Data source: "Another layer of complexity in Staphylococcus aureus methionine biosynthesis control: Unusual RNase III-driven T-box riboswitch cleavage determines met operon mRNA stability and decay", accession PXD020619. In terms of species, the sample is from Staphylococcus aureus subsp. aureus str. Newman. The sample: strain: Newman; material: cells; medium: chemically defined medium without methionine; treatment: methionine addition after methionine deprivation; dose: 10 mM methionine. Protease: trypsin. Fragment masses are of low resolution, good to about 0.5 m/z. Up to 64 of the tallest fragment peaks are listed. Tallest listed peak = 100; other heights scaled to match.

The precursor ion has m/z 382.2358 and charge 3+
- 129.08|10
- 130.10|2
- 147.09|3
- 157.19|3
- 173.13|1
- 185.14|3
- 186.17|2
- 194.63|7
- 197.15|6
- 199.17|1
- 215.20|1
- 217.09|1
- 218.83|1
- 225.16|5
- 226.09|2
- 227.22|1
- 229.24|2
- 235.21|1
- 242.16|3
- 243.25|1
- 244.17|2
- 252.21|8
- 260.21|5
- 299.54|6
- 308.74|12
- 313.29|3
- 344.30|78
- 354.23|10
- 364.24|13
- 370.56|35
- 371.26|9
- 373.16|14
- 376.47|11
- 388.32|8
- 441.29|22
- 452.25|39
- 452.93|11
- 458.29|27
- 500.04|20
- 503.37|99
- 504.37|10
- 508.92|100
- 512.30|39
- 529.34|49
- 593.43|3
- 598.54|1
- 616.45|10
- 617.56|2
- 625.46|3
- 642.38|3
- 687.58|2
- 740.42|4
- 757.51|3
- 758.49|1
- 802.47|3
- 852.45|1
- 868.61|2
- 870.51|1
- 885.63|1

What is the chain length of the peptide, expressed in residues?
10 residues in total.

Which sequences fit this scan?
{"KITDAIDKLK": "99%"}

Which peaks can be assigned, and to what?
508.92 (y9(2+)); 503.37 (y4); 344.30 (y6(2+)); 529.34 (b5); 452.25 (y8(2+)); 458.29 (b4); 441.29 (b4-17); 500.04 (b9(2+) or y9-18(2+)); 308.74 (y5(2+)); 376.47 (parent-18(3+)); 504.37 (y4 iso1); 129.08 (y1-18); 616.45 (y5); 371.26 (y3-17); 252.21 (y4(2+)); 388.32 (y3); 194.63 (y3(2+)); 225.16 (b2-17); 260.21 (y2); 740.42 (b7-17); 642.38 (b6); 757.51 (b7); 147.09 (y1); 802.47 (y7); 625.46 (b6-17); 687.58 (y6); 617.56 (y5 iso1); 758.49 (b7 iso1)